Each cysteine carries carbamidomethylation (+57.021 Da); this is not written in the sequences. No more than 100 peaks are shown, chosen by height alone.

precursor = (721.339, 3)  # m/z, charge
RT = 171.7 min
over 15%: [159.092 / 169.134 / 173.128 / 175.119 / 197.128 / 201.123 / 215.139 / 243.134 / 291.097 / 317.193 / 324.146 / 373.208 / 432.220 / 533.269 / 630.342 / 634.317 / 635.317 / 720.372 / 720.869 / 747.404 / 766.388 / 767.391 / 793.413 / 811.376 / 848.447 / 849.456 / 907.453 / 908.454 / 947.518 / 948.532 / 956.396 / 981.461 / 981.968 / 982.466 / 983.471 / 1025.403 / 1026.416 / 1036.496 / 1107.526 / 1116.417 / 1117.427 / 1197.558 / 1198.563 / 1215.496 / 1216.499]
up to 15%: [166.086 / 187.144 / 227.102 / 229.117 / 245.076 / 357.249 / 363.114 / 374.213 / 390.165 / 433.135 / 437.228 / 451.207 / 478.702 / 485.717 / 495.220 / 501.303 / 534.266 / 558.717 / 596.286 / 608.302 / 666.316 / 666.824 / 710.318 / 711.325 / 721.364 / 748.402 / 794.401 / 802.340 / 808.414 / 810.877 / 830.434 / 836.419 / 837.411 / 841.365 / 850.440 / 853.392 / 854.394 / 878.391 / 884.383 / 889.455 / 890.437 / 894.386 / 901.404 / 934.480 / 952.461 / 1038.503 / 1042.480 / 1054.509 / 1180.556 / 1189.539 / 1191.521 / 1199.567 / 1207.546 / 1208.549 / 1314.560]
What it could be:
1. WHLASDMDCVVTLTTDAAR - firm
Modifications: only the fixed ones
Molecular formula: C91H144N26O31S2
Matched intensity: 36%
From protein: Structural maintenance of chromosomes flexible hinge domain-containing protein 1 (SMCHD1, A6NHR9)
Protein positions: 1743-1761
Order not shown by the fragments: W1-H2, A4-M7
Fragment annotation:
imm. W 159.09
y1 175.12
y3 317.19
b2 324.15
y4 432.22
b3 437.23
b8^2 478.70
y5 533.27
b9^2 558.72
y6 634.32
y6+i 635.32
y7 747.40
y7+i 748.40
y8-H2O 830.43
b7 841.37
y8 848.45
y8+i 849.46
y9 947.52
b8 956.40
b9 1116.42
b9+i 1117.43
b10 1215.50
b10+i 1216.50
b11 1314.56

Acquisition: The sample is from Homo sapiens. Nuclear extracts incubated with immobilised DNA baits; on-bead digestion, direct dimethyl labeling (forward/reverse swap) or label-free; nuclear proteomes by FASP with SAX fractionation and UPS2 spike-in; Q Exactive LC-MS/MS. The sample: material: peripheral blood mononuclear cell nuclear extract; treatment: none (nuclear proteome); extract: nuclear extract, FASP digest; method: label-free, SAX fractionation; fraction: SAX pH 3. The experiment used HCD for fragmentation.